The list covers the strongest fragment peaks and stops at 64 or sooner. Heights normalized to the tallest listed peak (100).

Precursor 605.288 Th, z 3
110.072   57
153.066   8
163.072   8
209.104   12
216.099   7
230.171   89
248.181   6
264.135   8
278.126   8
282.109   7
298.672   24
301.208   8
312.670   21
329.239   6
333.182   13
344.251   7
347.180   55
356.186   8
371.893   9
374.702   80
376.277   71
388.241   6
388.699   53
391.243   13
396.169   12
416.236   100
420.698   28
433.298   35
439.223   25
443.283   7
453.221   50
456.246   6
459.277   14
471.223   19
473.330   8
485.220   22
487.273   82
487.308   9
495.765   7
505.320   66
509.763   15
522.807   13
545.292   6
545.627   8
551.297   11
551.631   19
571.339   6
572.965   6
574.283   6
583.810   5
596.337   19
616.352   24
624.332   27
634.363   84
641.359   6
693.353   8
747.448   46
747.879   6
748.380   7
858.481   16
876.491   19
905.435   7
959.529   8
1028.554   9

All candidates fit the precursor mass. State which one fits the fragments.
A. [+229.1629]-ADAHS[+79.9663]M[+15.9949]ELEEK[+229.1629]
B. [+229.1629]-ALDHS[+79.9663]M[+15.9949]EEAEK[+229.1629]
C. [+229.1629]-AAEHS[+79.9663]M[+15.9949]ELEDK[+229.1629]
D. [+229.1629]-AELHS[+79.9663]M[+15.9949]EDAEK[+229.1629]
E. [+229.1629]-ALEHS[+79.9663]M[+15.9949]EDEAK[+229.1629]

It's A: [+229.1629]-ADAHS[+79.9663]M[+15.9949]ELEEK[+229.1629]. Tally of matched b and y ions: 11 for A, 3 for B, 2 for C, 3 for D and 2 for E.

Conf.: 99%
Marked peaks:
376.277	y1
505.320	y2
634.363	y3
747.448	y4
876.491	y5
301.208	b1
416.236	b2
487.273	b3
624.332	b4
312.670	b4++
396.169	b5++
487.308	y2-H2O
616.352	y3-H2O
858.481	y5-H2O
959.529	y6-CH4SO
693.353	b5-H3PO4
347.180	b5-H3PO4++
420.698	b6-H3PO4++
485.220	b7-H3PO4++
388.241	a2
459.277	a3
596.337	a4
209.104	int AH
110.072	immonium H
230.171	intact tag